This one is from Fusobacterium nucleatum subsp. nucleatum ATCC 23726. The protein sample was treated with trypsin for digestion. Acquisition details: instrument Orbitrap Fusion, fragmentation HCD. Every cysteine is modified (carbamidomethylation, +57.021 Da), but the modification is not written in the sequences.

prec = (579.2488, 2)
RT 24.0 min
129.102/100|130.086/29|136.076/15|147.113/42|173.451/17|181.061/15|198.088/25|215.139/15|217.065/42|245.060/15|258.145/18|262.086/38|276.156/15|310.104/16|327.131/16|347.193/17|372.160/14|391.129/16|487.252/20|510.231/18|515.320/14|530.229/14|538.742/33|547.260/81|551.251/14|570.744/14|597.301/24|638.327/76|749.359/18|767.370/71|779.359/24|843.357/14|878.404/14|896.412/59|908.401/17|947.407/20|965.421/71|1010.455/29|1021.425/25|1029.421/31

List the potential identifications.
M(+15.99)NEEGYRDK [secure]

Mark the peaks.
129.102 [y_1-H2O]; 130.086 [y_1-NH3]; 136.076 [imm. Y]; 147.113 [y_1]; 198.088 [b_2-CH4SO]; 245.060 [b_2-NH3]; 262.086 [b_2]; 327.131 [b_3-CH4SO]; 391.129 [b_3]; 638.327 [y_5]; 749.359 [y_6-H2O]; 767.370 [y_6]; 878.404 [y_7-H2O]; 896.412 [y_7]; 1010.455 [y_8]
Likely also present: KGEYEGM(+15.99)AEK, charge 2, m/z 579.26; its peaks: 276.156 [y_2]; 347.193 [y_3]; 551.251 [y_5]; 843.357 [y_7]; 1029.421 [y_9]